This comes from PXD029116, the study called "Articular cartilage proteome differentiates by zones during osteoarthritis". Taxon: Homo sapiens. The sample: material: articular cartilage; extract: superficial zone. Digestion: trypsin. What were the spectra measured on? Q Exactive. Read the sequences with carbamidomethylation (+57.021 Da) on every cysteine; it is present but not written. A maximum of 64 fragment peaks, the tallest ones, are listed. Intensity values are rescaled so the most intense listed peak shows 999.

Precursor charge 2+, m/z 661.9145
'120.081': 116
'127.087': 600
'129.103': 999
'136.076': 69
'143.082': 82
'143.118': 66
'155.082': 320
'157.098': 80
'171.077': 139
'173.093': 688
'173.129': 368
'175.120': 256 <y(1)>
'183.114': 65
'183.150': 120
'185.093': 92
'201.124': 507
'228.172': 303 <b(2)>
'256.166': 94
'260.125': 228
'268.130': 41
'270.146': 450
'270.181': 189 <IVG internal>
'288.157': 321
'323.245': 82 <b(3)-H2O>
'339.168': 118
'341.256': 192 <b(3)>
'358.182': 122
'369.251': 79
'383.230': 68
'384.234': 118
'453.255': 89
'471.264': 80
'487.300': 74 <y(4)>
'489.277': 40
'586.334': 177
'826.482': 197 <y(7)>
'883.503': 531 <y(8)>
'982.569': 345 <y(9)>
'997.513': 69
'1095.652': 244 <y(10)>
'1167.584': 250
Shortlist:
* VKIVGPLEVNVR (confidence 0.99)
Modified residues: none
Cleavages seen: 6 of 11
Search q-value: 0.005
From protein: Cartilage intermediate layer protein 1 (CILP, O75339)
Measured neutral mass: 1321.814 Da
Residues whose order the peaks leave open: V1-K2, P6-E8, V9-V11